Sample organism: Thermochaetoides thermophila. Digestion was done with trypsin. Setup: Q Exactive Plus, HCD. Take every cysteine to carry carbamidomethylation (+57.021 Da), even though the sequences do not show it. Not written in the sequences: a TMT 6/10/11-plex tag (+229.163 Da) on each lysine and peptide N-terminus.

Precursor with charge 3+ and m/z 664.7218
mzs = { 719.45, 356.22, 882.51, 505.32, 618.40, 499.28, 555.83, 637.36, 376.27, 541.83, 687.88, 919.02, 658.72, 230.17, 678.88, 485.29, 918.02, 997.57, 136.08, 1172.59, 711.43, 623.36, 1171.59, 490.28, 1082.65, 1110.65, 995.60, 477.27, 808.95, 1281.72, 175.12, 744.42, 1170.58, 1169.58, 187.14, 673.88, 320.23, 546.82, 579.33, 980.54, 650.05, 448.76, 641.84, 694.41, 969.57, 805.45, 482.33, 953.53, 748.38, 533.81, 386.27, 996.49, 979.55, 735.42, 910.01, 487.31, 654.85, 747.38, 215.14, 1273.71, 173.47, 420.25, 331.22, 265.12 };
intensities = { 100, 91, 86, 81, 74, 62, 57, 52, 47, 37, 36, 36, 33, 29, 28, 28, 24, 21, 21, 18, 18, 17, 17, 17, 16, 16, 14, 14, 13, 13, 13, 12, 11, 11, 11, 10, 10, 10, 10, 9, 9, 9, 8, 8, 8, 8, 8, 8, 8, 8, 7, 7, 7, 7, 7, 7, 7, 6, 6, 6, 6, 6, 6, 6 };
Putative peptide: RLPDQGTIYTLEK
Confidence: 0.99
Mass error: -1.1 ppm; Backbone bonds with an ion: 10 of 12; From protein: Phosphatase PP2A regulatory subunit A/Splicing factor 3B subunit 1-like HEAT repeat domain-containing protein (CTHT_0026380, G0S6I9); Taxon: Chaetomium thermophilum; Order taken from the database: L2-D4
Matched peaks:
- imm. Y, 136.08
- int. TI-CO, 187.14
- int. TI, 215.14
- cleaved tag, 230.17
- int. YT, 265.12
- b4^2, 356.22
- y1, 376.27
- b1, 386.27
- b5^2, 420.25
- b6^2, 448.76
- b2-NH3, 482.33
- y2-H2O, 487.31
- b7-H2O^2, 490.28
- b7^2, 499.28
- y2, 505.32
- b8-H2O^2, 546.82
- b8^2, 555.83
- y3, 618.40
- b9^2, 637.36
- precursor-H2O^3, 658.72
- b10-H2O^2, 678.88
- b10^2, 687.88
- b4-NH3, 694.41
- b4, 711.43
- y4, 719.45
- b11-H2O^2, 735.42
- b11^2, 744.42
- b12^2, 808.95
- y5, 882.51
- a7, 969.57
- b7-H2O, 979.55
- b7-NH3, 980.54
- y6, 995.60
- b7, 997.57
- a8, 1082.65
- b8, 1110.65
- b9, 1273.71
- y9, 1281.72